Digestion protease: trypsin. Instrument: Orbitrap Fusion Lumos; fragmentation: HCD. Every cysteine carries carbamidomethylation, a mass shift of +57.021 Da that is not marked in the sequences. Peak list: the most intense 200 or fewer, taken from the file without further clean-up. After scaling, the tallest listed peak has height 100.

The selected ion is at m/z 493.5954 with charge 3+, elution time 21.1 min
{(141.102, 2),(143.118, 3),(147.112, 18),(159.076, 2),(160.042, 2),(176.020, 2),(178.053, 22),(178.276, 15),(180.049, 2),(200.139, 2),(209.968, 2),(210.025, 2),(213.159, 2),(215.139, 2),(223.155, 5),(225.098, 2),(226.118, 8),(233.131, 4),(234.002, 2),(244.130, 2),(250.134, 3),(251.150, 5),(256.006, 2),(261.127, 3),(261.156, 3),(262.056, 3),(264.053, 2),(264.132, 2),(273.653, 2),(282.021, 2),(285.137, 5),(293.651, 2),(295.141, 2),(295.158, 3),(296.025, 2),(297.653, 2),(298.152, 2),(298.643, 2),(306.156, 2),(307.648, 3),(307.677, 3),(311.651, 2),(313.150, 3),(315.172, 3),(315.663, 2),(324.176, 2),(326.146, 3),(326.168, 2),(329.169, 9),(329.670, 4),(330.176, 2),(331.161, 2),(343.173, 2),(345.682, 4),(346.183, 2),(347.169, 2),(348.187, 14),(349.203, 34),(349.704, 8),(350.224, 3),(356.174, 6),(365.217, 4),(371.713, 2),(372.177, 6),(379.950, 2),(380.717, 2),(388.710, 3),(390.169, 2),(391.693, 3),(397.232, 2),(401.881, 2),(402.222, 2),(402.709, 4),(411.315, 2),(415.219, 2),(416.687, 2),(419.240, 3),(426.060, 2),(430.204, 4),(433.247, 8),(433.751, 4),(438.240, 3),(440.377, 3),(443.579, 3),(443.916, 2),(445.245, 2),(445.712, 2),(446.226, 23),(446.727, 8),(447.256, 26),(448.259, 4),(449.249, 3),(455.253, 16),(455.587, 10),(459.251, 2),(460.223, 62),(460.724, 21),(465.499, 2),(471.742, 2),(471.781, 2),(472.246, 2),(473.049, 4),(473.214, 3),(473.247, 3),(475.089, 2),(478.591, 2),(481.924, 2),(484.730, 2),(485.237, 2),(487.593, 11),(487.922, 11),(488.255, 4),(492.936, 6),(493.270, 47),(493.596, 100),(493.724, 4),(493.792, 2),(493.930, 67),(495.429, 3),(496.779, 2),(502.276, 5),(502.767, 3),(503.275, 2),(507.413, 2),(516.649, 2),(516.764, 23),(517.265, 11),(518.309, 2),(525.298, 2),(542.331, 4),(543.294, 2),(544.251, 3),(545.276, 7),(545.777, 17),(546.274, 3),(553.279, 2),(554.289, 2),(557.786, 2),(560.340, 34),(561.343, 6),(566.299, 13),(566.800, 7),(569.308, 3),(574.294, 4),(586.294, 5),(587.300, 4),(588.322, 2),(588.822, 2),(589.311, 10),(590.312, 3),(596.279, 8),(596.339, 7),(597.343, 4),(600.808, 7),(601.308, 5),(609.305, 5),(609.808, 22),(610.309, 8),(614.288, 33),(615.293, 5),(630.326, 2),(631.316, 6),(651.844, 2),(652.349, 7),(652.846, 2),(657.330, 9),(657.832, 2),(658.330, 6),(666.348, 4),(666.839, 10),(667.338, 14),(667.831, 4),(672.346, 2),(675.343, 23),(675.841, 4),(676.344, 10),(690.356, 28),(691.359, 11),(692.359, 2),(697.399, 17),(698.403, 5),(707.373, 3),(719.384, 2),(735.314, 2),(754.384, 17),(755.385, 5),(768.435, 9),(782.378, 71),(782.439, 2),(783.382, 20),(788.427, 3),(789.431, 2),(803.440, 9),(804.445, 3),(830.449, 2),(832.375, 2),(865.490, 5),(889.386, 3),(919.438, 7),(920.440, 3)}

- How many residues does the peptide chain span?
  Its length is 14 residues.

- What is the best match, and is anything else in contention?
  DARSPSPAHIVSNK
Confidence: 99%

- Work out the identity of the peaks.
  y1+ 147.112
a2+ 159.076
internal IV 213.159
internal HI-CO 223.155
y2-NH3+ 244.130
internal HI 251.150
y2+ 261.156
b5++ 264.132
b6-H2O++ 298.643
internal PAH 306.156
b6++ 307.648
b3-NH3+ 326.146
y3-H2O+ 330.176
y3-NH3+ 331.161
b3+ 343.173
b7-H2O++ 347.169
y3+ 348.187
y6++ 349.203
y6++ M+1 349.704
b7++ 356.174
b8++ 391.693
internal PAHI 419.240
b4+ 430.204
y8++ 433.247
y8++ M+1 433.751
y4+ 447.256
y4+ M+1 448.259
y13+++ 455.253
y13+++ M+1 455.587
b9++ 460.223
b9++ M+1 460.724
parent-H2O+++ 487.593
parent-NH3+++ 487.922
parent-NH3+++ M+1 488.255
parent+++ 493.596
parent+++ M+1 493.930
b10++ 516.764
b10++ M+1 517.265
internal PAHIV 518.309
y5-H2O+ 542.331
b11-NH3++ 557.786
y5+ 560.340
y5+ M+1 561.343
b11++ 566.299
b11++ M+1 566.800
a6+ 586.294
a6+ M+1 587.300
b6-H2O+ 596.279
b12-H2O++ 600.808
b12-H2O++ M+1 601.308
b12++ 609.808
b12++ M+1 610.309
b6+ 614.288
b6+ M+1 615.293
b13++ 666.839
b13++ M+1 667.338
y6+ 697.399
y6+ M+1 698.403
a8+ 754.384
a8+ M+1 755.385
y7+ 768.435
b8+ 782.378
b8+ M+1 783.382
y8+ 865.490
b9+ 919.438
b9+ M+1 920.440